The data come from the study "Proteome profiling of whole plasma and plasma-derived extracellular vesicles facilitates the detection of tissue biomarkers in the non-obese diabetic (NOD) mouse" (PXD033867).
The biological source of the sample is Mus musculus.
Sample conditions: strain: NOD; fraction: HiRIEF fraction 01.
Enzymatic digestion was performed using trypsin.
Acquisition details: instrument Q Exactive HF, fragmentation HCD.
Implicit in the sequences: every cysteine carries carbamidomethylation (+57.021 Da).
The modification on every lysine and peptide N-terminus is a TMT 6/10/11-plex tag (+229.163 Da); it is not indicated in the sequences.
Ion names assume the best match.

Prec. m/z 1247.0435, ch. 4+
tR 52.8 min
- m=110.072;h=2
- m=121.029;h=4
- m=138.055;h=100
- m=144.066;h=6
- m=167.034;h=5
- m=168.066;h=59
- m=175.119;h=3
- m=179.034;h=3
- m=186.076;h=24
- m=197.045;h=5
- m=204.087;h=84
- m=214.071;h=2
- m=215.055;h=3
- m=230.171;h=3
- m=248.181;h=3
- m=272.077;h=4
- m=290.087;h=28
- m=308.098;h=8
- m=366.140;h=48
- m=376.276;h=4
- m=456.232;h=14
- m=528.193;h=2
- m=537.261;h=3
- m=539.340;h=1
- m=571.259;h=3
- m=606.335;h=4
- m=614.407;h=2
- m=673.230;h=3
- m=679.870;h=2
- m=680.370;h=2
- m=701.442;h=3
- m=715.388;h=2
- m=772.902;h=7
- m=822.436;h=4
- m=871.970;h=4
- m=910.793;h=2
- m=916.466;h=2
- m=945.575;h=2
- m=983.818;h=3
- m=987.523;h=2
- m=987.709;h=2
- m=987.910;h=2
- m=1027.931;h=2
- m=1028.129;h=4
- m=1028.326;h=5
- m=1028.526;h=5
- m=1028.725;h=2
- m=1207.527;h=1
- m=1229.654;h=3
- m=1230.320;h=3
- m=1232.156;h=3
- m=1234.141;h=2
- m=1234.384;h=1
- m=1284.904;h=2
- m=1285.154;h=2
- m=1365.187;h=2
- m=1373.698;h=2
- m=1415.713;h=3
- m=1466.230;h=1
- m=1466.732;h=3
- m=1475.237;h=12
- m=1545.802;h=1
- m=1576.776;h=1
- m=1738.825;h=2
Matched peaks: 175.12 = y1 +R, 456.23 = y4 +SGH, 571.26 = y5 +D, 614.41 = b4, 701.44 = b5 +S, 606.34 = b9^2+, 679.87 = b10^2+ +F, 715.39 = b11^2+ +A, 772.90 = b12^2+ +D, 822.44 = b13^2+ +V, 871.97 = b14^2+ +V, 138.06 = ox HexNAc fragment, 144.07 = ox HexNAc fragment, 168.07 = ox HexNAc-2H2O, 186.08 = ox HexNAc-H2O, 204.09 = ox HexNAc, 290.09 = ox NeuGc-H2O, 308.10 = ox NeuGc, 366.14 = ox HexHexNAc, 528.19 = ox Hex2HexNAc, 983.82 = Y1^3+, 1373.70 = Y0^2+, 1475.24 = Y1^2+, 1576.78 = Y2^2+, 1738.83 = Y4^2+, 110.07 = H immonium, 230.17 = whole tag, 680.37 = b10^2+ isotope
Top candidate: TLGISPFHEFADVVFTAN[Glycan:HexNAc4Hex5NeuGc2]DSGHR picked at isotope +2
ID confidence: fairly confident, 90%
Alternative assignments: -
PTMs: an N-glycan of composition HexNAc4Hex5NeuGc2 on N18 | Molecular formula: C205[13C]4H321N38[15N]O100 | Explained intensity: 82% | Backbone bonds with an ion: 11 of 22 | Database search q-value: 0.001 | Protein match: Transthyretin (Ttr, P07309) | Location: 101-123 | Organism: Mus musculus | Stretches of unproven order: T1-I4, P6-E9, F15-N18, S20-H22